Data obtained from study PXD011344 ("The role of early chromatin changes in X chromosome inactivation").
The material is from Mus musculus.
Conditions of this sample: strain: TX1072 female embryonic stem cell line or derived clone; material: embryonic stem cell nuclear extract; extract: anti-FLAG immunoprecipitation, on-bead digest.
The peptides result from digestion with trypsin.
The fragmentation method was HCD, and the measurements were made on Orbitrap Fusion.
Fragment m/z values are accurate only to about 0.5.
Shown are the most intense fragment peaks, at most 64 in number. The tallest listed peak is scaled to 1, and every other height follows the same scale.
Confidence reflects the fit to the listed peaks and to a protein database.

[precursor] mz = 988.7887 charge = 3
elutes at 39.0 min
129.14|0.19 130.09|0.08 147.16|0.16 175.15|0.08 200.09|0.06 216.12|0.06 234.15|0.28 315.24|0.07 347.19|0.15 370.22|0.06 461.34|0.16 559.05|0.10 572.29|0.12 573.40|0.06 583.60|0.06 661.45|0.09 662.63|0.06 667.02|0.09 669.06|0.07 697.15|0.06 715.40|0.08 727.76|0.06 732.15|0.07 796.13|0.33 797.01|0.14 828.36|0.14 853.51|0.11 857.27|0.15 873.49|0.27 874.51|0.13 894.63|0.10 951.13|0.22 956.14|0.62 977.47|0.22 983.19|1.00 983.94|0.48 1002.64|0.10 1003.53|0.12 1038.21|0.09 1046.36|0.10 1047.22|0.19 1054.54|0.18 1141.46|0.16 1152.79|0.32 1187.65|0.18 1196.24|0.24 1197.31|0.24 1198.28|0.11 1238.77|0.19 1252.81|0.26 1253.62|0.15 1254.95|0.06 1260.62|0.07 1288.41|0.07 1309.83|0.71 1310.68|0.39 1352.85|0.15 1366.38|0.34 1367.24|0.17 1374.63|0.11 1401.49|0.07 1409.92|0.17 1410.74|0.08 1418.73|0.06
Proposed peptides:
#1 NVRSDVSDQEEDEESERCPVSINLSK (99%)
Modified residues: none; Molecular formula: C118H194N36O51S; Mass error: +1.0 ppm; Share of listed intensity explained: 46%; Bonds covered: 17 of 25; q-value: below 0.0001; Protein match: Pericentriolar material 1 protein (Pcm1, Q9R0L6); Location: 1763-1788; Taxon: Mus musculus; Residues the ladder does not order: V2-R3, V6-D8, Q9-E11, S15-E16, P19-V20
Peak labels:
147.16  y1
234.15  y2
347.19  y3
461.34  y4
661.45  y6
559.05  y10^2
667.02  y12^2
796.13  y14^2
853.51  y15^2
1254.95  y22^2
951.13  y25^3
370.22  b3
572.29  b5
873.49  b8
1374.63  b12
669.06  b17^3
1054.54  b18^2
1152.79  b20^2
1196.24  b21^2
1252.81  b22^2
1309.83  b23^2
1366.38  b24^2
1409.92  b25^2
129.14  y1-H2O
216.12  y2-H2O
1046.36  y18^2 or b18-NH3^2
573.40  b5 13C
874.51  b8 13C